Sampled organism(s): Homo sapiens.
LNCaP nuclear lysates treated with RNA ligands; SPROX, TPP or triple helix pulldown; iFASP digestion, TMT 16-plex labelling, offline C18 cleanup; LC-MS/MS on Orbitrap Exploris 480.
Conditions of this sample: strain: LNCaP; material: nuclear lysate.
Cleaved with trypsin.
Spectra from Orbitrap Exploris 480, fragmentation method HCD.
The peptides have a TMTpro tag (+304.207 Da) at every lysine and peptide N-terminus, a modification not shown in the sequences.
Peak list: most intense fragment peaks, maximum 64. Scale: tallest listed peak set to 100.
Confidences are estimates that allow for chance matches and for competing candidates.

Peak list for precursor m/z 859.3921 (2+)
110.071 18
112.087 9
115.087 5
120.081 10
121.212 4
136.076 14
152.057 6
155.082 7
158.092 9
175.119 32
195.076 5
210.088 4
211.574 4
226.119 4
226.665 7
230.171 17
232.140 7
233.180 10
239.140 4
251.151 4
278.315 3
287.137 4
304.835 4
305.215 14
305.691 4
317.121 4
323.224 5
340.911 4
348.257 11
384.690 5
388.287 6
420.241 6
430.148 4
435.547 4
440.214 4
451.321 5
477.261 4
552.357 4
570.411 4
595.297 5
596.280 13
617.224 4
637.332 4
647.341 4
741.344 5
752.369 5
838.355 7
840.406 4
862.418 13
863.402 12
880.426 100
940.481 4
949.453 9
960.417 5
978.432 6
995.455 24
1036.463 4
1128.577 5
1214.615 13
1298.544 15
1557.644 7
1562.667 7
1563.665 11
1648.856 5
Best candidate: DGMDN[+0.9840]QGGYGSVGR
Confidence in the match: 99%
Other contenders: none close
Intensity explained: 49% | Bonds covered: 7 of 13 | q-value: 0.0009 | Protein match: Heterogeneous nuclear ribonucleoprotein H3 (HNRNPH3, P31942) | Position in protein: 288-301
Interpreted peaks: 175.12: y1 +R; 232.14: y2 +G; 752.37: y8; 880.43: y9 +Q; 995.46: y10 +N[+0.9840]; 1298.54: y13 +GMD; 420.24: b1 +D; 477.26: b2 +G; 838.36: b5 +MDN[+0.9840]; 158.09: y1-NH3; 862.42: y9-H2O; 863.40: y9-NH3; 978.43: y10-NH3; 112.09: immonium R-NH3; 136.08: immonium Y; 305.22: whole tag